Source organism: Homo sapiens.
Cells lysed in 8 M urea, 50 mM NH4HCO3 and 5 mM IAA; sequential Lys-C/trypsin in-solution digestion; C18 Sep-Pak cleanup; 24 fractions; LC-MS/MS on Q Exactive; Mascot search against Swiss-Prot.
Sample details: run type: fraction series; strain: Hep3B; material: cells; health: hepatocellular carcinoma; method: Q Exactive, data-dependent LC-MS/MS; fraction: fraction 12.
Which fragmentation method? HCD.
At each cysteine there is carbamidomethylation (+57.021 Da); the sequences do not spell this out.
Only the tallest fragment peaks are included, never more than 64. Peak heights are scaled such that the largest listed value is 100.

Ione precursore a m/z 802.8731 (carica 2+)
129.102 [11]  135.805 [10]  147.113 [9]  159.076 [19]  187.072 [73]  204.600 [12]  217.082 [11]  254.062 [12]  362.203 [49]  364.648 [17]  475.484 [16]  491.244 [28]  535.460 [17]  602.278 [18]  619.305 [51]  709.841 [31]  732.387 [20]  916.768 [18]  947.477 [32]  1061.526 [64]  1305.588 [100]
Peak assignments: y1-H2O at 129.10; y1 at 147.11; a2 at 159.08; b2 at 187.07; ES internal at 217.08; y3 at 362.20; y4 at 491.24; y5-NH3 at 602.28; y5 at 619.31; y12++ at 709.84; y6 at 732.39; y8 at 947.48; y9 at 1061.53; y11 at 1305.59
Top candidate: DALN[+0.9840]ENSQLQESQK
Match confidence: 98%
Molecular formula: C64H105N19O29
Calculated monoisotopic mass: 1603.7326 Da
Mass error: -0.6 ppm
Cleavages seen: 9 of 13
Precursor neutral mass: 1603.732 Da
Order not shown by the fragments: D1-A2, N4-E5, S7-Q8, S12-Q13